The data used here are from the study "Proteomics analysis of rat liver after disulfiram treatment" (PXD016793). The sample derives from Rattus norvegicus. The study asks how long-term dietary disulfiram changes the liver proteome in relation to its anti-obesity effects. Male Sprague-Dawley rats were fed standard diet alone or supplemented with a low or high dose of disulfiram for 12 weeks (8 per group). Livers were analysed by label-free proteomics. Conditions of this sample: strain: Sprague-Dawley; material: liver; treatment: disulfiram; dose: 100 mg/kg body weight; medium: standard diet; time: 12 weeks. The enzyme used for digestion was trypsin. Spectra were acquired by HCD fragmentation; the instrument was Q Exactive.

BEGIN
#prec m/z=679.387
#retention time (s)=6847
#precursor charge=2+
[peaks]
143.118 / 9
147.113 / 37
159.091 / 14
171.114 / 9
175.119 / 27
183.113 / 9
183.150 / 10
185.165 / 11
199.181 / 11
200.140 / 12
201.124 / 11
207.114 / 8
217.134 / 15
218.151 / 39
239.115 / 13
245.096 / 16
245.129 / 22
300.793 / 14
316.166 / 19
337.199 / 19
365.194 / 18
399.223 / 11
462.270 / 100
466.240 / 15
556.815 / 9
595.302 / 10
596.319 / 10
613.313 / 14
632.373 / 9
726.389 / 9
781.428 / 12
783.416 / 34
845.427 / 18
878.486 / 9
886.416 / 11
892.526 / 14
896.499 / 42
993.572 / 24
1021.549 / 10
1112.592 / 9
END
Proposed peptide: AGVHTFLGIPFAK
Confidence in the match: 99%
Alternative assignments: none found
Mods: none | Elemental formula: C66H100N16O15 | Cleavages seen: 8 of 12 | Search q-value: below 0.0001 | Measured neutral mass: 1356.759 Da
Identified fragments: 462.270: y4, 896.499: b9, 218.151: y2, 147.113: y1, 783.416: b8, 993.572: y9, 245.129: internal PF, 337.199: a4, 316.166: internal PFA, 365.194: b4, 217.134: internal PF-CO, 466.240: b5, 892.526: y8, 613.313: b6, 239.115: internal HT, 200.140: a3, 201.124: y2-NH3, 595.302: b6-H2O, 632.373: y6, 143.118: internal LG-CO, 726.389: b7, 878.486: b9-H2O, 556.815: y10-H2O²⁺, 171.114: internal LG